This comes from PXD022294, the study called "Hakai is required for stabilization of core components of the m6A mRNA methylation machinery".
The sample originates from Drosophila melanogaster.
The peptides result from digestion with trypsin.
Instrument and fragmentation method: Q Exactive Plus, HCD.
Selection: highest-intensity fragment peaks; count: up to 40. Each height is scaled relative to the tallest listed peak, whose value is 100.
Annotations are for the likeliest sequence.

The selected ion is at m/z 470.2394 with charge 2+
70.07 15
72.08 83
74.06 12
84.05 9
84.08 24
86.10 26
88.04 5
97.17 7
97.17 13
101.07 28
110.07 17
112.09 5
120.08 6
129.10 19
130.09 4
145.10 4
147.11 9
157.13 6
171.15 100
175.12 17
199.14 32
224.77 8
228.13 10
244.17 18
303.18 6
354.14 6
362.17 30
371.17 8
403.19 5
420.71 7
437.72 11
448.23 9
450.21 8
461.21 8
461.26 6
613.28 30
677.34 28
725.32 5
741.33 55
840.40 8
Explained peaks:
* 175.12 = y1 +R
* 303.18 = y2 +Q
* 450.21 = y3 +M[+15.9949]
* 613.28 = y4 +Y
* 741.33 = y5 +Q
* 371.17 = y5 2+
* 840.40 = y6 +V
* 420.71 = y6 2+
* 199.14 = b2 +VV
* 677.34 = y5-CH4SO
* 171.15 = a2
* 228.13 = internal VQ
* 72.08 = V immonium
* 84.05 = Q-NH3 immonium
* 101.07 = Q immonium
* 112.09 = R-NH3 immonium
Putative peptide: VVQYM[+15.9949]QR [very high, 99%]
PTMs: oxidation on M5
Elemental formula: C40H66N12O12S
Monoisotopic mass: 938.4644 Da
Matched intensity: 61%
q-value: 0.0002
From protein: Lysine-specific demethylase 5 (Kdm5, Q9VMJ7)
Location: 1545-1551
Protein's organism: Drosophila melanogaster
Neutral mass: 938.464 Da
Order not shown by the fragments: none